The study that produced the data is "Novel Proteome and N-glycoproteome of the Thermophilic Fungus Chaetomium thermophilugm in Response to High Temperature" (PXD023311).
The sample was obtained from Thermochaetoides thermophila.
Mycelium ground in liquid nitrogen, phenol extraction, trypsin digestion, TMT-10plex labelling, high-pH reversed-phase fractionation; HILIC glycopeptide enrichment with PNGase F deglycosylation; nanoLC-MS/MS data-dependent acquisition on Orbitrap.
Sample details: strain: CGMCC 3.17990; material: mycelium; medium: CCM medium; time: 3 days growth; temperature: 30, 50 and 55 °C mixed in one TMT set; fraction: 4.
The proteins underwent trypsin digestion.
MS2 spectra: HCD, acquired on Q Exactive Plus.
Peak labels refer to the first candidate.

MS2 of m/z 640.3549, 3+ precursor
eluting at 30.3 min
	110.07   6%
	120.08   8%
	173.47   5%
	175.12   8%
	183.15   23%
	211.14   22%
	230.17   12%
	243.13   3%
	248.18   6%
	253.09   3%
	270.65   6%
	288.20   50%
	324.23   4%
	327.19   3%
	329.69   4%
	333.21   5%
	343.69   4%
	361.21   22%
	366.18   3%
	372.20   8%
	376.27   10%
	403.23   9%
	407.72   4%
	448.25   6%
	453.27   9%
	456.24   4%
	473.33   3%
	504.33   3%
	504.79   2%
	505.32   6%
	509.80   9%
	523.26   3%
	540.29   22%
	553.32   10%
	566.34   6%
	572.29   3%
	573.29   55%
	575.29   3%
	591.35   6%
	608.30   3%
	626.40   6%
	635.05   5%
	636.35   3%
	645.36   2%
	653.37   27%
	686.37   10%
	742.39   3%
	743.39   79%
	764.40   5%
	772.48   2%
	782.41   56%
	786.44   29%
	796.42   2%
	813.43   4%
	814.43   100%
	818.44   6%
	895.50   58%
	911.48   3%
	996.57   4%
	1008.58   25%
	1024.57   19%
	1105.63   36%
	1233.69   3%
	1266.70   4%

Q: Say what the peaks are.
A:
imm. H: 110.07
y1: 175.12
int(PL-CO): 183.15
int(PL): 211.14
intact tag: 230.17
int(IE): 243.13
int(HD): 253.09
y4++: 270.65
y2: 288.20
int(PLI): 324.23
y5++: 327.19
a1: 333.21
b1: 361.21
int(IHD): 366.18
y3: 403.23
y7++: 448.25
int(PLIE): 453.27
y8++: 504.79
y4-NH3: 523.26
y4: 540.29
y9++: 553.32
b3: 573.29
y5-NH3: 636.35
y5: 653.37
b4: 686.37
b5: 743.39
y6-H2O: 764.40
y6: 782.41
a6: 786.44
b6-H2O: 796.42
b6: 814.43
y7: 895.50
b7: 911.48
a8: 996.57
y8: 1008.58
b8: 1024.57
y9: 1105.63
y11: 1233.69
b10: 1266.70

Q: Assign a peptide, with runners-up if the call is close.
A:
1) [TMT6plex]-MPDIGAPLIEIHDLR: 99%

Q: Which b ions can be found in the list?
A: b1, b3, b4, b5, b6, b7, b8 and b10.

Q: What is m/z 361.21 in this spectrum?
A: Ion: b1. m/z: 361.21. Corresponds to the first residue (M), charge 1+.

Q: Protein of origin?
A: BAH domain-containing protein (CTHT_0057400, G0SCI9, Chaetomium thermophilum), residues 435 to 449.

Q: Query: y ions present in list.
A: y1, y2, y3, y4, y5, y6, y7, y8, y9 and y11.